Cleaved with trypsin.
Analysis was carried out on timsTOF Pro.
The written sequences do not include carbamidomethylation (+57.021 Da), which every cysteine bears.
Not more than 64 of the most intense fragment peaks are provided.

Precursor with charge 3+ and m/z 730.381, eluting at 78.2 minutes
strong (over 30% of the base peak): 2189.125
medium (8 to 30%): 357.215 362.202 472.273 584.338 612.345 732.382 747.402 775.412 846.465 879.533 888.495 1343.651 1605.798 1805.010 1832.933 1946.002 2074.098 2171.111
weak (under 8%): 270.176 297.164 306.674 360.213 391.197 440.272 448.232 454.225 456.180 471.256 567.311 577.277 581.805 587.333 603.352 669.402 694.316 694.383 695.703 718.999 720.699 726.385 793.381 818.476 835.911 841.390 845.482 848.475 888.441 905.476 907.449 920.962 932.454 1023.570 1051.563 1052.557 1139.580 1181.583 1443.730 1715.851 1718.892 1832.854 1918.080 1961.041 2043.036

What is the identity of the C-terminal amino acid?
K, lysine.

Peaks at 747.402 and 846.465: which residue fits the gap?
The match is valine (V): gap 99.063, residue mass 99.068.

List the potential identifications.
DKLNLYVYEYLYHIGASK
Match confidence: 0.99

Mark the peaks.
306.674 = y6++ | 357.215 = b3+ | 362.202 = y4+ | 391.197 = int. NLY | 454.225 = b4-NH3+ | 456.180 = int. YEY | 471.256 = b4+ | 567.311 = b5-NH3+ | 577.277 = int. YLYH | 581.805 = y10-H2O++ | 584.338 = b5+ | 612.345 = y6+ | 747.402 = b6+ | 775.412 = y7+ | 818.476 = a7+ | 846.465 = b7+ | 888.495 = y8+ | 905.476 = b14-H2O++ | 1051.563 = y9+ | 1343.651 = y11+ | 1605.798 = y13+ | 1718.892 = y14+ | 1832.933 = y15+ | 1946.002 = y16+ | 2043.036 = b17+ | 2074.098 = y17+ | 2189.125 = precursor+

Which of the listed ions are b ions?
b3, b4, b5, b6, b7 and b17.

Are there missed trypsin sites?
The sequence shows 1: after K2.

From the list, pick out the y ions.
y4, y6, y7, y8, y9, y11, y13, y14, y15, y16 and y17.

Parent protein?
LisH domain-containing protein (EDS130_LOCUS11203, A0A814BNE1, Adineta ricciae), residues 18 to 35 (not unique: other genes encoding it, 3).